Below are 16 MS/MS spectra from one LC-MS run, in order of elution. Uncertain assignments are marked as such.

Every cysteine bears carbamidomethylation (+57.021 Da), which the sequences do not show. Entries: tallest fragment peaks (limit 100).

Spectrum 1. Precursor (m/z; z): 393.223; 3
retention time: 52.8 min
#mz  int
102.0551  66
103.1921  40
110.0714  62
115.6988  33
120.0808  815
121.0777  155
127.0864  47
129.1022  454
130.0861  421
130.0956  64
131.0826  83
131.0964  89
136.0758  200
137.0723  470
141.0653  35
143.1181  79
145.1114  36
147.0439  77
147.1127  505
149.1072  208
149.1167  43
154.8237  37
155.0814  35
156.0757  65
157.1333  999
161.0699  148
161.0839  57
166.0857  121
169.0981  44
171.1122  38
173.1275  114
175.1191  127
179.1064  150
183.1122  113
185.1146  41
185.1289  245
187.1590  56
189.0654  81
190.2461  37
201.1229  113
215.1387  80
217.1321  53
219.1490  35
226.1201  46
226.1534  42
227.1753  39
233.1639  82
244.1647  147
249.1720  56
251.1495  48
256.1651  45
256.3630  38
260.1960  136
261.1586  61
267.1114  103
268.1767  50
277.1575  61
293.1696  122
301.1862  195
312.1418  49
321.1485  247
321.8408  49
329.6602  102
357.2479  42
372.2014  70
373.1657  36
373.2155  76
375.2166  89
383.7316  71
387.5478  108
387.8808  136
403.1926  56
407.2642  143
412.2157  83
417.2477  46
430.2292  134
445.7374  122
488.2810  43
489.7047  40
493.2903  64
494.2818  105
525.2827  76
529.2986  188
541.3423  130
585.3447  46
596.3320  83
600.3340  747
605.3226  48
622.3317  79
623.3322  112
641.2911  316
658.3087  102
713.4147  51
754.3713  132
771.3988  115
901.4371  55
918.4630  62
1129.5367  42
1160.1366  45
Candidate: KREEDIFIK - 0.95
What each peak is: 102.0551 imm. E | 120.0808 imm. F | 129.1022 y1-18 | 130.0861 y1-17 | 147.1127 y1 | 260.1960 y2 | 268.1767 b2-17 | 321.1485 b5-17^2 | 329.6602 b5^2 | 387.5478 parent-17^3 | 387.8808 parent-17^3 isotope | 407.2642 y3 | 525.2827 y8^2 | 641.2911 b5-17 | 658.3087 b5 | 754.3713 b6-17 | 771.3988 b6 | 901.4371 b7-17 | 918.4630 b7

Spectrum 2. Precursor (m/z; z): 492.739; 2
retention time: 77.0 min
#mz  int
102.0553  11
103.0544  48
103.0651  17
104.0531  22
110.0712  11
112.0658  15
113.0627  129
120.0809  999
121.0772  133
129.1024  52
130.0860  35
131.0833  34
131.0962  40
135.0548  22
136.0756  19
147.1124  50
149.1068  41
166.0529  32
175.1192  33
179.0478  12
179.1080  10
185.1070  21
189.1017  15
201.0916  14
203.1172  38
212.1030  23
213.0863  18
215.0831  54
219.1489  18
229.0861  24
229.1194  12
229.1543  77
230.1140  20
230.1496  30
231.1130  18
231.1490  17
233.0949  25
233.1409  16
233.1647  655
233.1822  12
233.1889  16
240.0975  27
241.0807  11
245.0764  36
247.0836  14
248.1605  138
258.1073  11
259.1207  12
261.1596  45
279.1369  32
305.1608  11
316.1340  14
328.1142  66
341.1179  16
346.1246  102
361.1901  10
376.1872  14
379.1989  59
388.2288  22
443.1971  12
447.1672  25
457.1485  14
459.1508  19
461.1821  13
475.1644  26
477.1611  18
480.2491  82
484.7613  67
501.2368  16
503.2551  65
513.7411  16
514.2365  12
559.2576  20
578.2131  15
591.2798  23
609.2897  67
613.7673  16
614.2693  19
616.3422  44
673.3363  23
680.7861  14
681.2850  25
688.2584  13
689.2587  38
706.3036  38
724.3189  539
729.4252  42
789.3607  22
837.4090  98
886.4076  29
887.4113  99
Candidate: FIDETMTK - 0.99
What each peak is: 102.0553 imm. E | 104.0531 imm. M | 120.0809 imm. F | 129.1024 y1-18 | 130.0860 y1-17 | 147.1124 y1 | 215.0831 TM-18 internal | 229.1194 ID internal | 230.1496 y2-18 | 233.0949 TM internal | 233.1647 a2 | 245.0764 DE internal | 248.1605 y2 | 261.1596 b2 | 328.1142 DET-18 internal | 346.1246 DET internal | 361.1901 y3-18 | 376.1872 b3 | 379.1989 y3 | 477.1611 DETM internal | 480.2491 y4 | 591.2798 y5-18 | 609.2897 y5 | 706.3036 y6-18 | 724.3189 y6 | 837.4090 y7

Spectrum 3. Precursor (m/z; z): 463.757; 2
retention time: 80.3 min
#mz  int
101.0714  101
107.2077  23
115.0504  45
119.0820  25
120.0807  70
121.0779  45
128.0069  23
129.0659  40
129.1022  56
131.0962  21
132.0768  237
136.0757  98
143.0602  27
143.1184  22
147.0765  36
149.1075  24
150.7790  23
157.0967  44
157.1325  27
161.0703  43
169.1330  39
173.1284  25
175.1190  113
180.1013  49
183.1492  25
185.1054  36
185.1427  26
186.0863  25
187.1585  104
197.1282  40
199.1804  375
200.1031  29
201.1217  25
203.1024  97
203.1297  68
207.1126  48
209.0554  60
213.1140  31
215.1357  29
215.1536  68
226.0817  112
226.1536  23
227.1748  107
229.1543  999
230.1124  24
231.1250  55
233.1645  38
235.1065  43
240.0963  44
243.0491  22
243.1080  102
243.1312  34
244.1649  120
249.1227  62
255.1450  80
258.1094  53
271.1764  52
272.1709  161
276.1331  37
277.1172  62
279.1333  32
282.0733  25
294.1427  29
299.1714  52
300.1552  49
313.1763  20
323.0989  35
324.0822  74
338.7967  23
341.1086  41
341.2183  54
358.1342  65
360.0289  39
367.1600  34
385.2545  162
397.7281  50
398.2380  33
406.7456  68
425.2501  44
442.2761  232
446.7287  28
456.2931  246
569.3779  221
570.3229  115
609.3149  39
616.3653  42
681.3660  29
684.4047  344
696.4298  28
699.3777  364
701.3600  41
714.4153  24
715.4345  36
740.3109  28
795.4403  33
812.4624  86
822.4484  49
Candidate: NQDLALPR - 0.99
What each peak is: 101.0714 imm. Q | 175.1190 y1 | 226.0817 b2-17 | 243.1080 b2 | 255.1450 y2-17 | 272.1709 y2 | 300.1552 DLA internal | 341.1086 b3-17 | 358.1342 b3 | 385.2545 y3 | 397.7281 y7-18^2 | 456.2931 y4 | 569.3779 y5 | 684.4047 y6 | 795.4403 y7-17 | 812.4624 y7

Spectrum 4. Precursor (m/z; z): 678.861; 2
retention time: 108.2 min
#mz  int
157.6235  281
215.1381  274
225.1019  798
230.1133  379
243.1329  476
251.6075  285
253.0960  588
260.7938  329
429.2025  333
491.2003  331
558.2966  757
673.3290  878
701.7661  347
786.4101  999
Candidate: LENTLLDGSAAPR - 0.90
What each peak is: 215.1381 a2 | 230.1133 SAA internal | 243.1329 b2 | 558.2966 y6 | 673.3290 y7 | 786.4101 y8

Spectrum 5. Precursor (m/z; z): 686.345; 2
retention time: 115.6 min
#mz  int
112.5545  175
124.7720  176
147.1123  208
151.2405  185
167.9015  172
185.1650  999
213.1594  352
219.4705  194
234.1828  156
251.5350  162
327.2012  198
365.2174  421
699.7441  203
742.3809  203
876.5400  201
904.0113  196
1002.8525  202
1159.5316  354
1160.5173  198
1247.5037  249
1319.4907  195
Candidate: LVNSTDDYVAFK - 0.90
What each peak is: 147.1123 y1 | 185.1650 a2 | 213.1594 b2 | 327.2012 b3 | 365.2174 y3 | 742.3809 y6 | 1159.5316 y10

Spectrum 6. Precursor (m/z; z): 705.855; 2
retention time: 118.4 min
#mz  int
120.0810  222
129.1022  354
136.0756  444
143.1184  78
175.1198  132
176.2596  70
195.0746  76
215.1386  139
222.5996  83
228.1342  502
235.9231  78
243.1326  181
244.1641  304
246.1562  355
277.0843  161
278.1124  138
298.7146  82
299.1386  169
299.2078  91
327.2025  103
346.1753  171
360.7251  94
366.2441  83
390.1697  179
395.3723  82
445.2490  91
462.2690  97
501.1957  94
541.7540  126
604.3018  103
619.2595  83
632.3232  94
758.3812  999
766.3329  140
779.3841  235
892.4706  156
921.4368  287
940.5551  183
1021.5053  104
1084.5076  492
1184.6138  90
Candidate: GGLVYYPGGSVDAR - 0.99
What each peak is: 136.0756 imm. Y | 175.1198 y1 | 228.1342 b3 | 246.1562 y2 | 299.2078 a4 | 327.2025 b4 | 604.3018 y6 | 758.3812 y8 | 921.4368 y9 | 1084.5076 y10

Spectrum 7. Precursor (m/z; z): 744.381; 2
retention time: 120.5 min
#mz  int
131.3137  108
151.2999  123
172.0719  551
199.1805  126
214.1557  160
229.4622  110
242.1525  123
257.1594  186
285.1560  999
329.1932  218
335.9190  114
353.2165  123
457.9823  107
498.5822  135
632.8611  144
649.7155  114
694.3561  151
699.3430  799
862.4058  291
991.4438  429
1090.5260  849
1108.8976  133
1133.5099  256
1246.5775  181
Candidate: GNLIVEYPGSEPGR - 0.99
What each peak is: 172.0719 b2 | 257.1594 a3 | 285.1560 b3 | 329.1932 y3 | 699.3430 y7 | 862.4058 y8 | 991.4438 y9 | 1090.5260 y10

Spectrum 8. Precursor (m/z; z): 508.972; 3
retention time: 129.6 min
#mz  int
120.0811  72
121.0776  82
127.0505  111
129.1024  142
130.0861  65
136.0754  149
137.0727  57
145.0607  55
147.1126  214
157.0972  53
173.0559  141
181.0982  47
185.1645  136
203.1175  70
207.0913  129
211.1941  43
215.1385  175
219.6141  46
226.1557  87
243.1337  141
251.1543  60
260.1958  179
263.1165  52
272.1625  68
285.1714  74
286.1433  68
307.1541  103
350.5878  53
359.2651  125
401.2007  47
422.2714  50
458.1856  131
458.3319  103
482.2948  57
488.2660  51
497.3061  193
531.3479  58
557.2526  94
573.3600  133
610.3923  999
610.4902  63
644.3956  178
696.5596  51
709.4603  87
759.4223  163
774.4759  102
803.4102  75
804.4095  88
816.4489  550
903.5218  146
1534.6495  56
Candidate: KPTLGLVGDADVVIK - 0.99
What each peak is: 129.1024 y1-18 | 130.0861 y1-17 | 145.0607 GD-28 internal | 147.1126 y1 | 157.0972 VG internal | 173.0559 GD internal | 215.1385 TL internal | 226.1557 b2 | 260.1958 y2 | 272.1625 TLG internal | 359.2651 y3 | 422.2714 b4-18 | 458.3319 y4 | 482.2948 PTLGL internal | 497.3061 b5 | 573.3600 y5 | 610.3923 b6 | 644.3956 y6 | 709.4603 b7 | 759.4223 y7 | 816.4489 y8

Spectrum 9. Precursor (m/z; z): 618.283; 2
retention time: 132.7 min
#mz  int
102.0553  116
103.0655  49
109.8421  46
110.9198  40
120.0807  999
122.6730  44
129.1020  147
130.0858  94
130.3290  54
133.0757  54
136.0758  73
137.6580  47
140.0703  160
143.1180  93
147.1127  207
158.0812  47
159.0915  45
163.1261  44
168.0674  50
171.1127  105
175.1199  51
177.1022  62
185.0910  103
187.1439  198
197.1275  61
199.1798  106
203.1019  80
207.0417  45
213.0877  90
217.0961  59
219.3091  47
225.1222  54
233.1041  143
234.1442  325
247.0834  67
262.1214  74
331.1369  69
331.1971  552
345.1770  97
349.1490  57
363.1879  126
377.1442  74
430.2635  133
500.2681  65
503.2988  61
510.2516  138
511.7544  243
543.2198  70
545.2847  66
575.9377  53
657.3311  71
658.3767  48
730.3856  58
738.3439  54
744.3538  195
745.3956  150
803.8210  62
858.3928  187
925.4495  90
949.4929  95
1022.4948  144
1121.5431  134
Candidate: ETFNSFFESK - 0.99
What each peak is: 102.0553 a1 | 120.0807 imm. F | 129.1020 y1-18 | 130.0858 y1-17 | 147.1127 y1 | 203.1019 a2 | 213.0877 b2-18 | 234.1442 y2 | 331.1369 FNS-18 internal | 345.1770 y3-18 | 349.1490 FNS internal | 363.1879 y3 | 510.2516 y4 | 657.3311 y5 | 744.3538 y6 | 858.3928 y7

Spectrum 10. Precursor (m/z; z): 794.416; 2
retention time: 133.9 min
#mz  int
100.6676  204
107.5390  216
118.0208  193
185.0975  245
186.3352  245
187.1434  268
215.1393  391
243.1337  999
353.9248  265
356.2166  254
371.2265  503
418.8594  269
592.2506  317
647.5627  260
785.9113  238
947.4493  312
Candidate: LELATLNQISDNEK - 0.90
What each peak is: 215.1393 a2 | 243.1337 b2 | 356.2166 b3 | 592.2506 y5 | 785.9113 parent-17^2 | 947.4493 y8

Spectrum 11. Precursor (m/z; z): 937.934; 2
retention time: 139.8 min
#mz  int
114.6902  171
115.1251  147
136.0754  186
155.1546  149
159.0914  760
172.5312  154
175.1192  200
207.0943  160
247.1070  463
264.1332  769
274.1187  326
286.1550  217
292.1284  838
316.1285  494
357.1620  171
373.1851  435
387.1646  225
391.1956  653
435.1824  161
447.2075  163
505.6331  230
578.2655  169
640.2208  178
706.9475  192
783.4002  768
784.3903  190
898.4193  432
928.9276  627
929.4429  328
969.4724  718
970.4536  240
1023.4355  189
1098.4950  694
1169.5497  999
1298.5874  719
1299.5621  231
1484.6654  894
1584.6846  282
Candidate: QYVWEAEADSGSYTIR - 0.99
What each peak is: 136.0754 imm. Y | 159.0914 imm. W | 175.1192 y1 | 264.1332 a2 | 274.1187 b2-18 | 286.1550 VW internal | 292.1284 b2 | 316.1285 WE internal | 373.1851 b3-18 | 387.1646 WEA internal | 391.1956 b3 | 578.2655 YVWE internal | 783.4002 y7 | 898.4193 y8 | 928.9276 parent-18^2 | 969.4724 y9 | 1098.4950 y10 | 1169.5497 y11 | 1298.5874 y12 | 1484.6654 y13

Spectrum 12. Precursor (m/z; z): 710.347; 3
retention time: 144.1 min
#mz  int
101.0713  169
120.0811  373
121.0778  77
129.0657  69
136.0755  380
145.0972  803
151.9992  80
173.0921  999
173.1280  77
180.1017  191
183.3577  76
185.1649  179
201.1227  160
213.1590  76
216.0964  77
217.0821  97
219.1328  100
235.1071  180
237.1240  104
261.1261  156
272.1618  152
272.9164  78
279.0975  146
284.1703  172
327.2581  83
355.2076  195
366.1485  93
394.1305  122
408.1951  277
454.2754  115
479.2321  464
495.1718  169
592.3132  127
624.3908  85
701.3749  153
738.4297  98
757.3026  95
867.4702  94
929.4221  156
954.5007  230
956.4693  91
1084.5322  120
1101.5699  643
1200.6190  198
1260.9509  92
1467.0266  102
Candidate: TAVTDYDYVFSENGLVAHK - 0.99
What each peak is: 120.0811 imm. F | 136.0755 imm. Y | 145.0972 a2 | 173.0921 b2 | 173.1280 VT-28 internal | 185.1649 LV-28 internal | 201.1227 VT internal | 213.1590 LV internal | 217.0821 TD internal | 219.1328 y4-17^2 | 235.1071 FS internal | 272.1618 b3 | 279.0975 DY internal | 284.1703 y2 | 355.2076 y3 | 454.2754 y4 | 495.1718 TDYD internal | 592.3132 y11-17^2 | 624.3908 y6 | 738.4297 y7 | 867.4702 y8 | 929.4221 y16^2 | 954.5007 y9 | 1084.5322 y10-17 | 1101.5699 y10 | 1200.6190 y11

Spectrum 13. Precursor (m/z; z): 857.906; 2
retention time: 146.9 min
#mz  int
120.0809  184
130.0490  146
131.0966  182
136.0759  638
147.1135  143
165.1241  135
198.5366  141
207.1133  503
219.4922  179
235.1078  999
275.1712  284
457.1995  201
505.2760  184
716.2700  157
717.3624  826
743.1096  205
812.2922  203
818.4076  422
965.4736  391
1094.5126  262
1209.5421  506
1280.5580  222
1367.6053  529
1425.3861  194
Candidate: YAISADEFTPDMVGAK - 0.99
What each peak is: 120.0809 imm. F | 136.0759 imm. Y | 147.1135 y1 | 207.1133 a2 | 235.1078 b2 | 275.1712 y3 | 505.2760 y5 | 717.3624 y7 | 818.4076 y8 | 965.4736 y9 | 1094.5126 y10 | 1209.5421 y11 | 1280.5580 y12 | 1367.6053 y13

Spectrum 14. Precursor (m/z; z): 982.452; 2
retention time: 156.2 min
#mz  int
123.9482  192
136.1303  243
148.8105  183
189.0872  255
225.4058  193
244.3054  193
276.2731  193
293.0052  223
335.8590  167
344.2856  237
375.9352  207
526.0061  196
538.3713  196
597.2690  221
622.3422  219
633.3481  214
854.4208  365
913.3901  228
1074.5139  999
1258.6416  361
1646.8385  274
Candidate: TSTDWDALGYTSGFDTVK - 0.60 or anything else - 0.40
What each peak is: 189.0872 b2 | 854.4208 y8 | 1074.5139 y10 | 1258.6416 y12

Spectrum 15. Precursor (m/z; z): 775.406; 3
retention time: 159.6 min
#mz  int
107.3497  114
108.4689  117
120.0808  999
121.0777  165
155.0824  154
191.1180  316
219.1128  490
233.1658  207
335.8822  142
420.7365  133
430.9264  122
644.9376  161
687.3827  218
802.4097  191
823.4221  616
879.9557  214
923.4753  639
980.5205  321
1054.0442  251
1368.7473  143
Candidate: FAFLSLGRPEYLQDGDVVAAR - 0.90
What each peak is: 120.0808 imm. F | 191.1180 a2 | 219.1128 b2 | 687.3827 y7 | 802.4097 y8 | 823.4221 y15^2 | 879.9557 y16^2 | 923.4753 y17^2

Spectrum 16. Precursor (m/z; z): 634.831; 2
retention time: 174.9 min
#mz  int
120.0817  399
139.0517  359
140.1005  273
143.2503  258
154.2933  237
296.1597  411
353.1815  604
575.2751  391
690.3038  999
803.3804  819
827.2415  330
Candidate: (-17.03)-QLAGLLDEAEAR - 0.90
What each peak is: 296.1597 b3 | 353.1815 b4 | 575.2751 y5 | 690.3038 y6 | 803.3804 y7

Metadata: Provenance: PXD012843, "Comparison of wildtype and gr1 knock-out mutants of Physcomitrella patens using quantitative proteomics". The sample was obtained from Physcomitrium patens. 15N metabolic labelling of protonema, mill homogenisation, SDS extraction, FASP tryptic digestion; nanoLC C18 50 cm gradient on Q Exactive Plus, positive mode, top-12 HCD data-dependent acquisition. Sample conditions: material: protonema; treatment: high light; time: 1 h; mixed genotypes: wild type background (plastid roGFP2 sensor line) and gr1 knockout. Cleavage enzyme: trypsin. The method of fragmentation was HCD.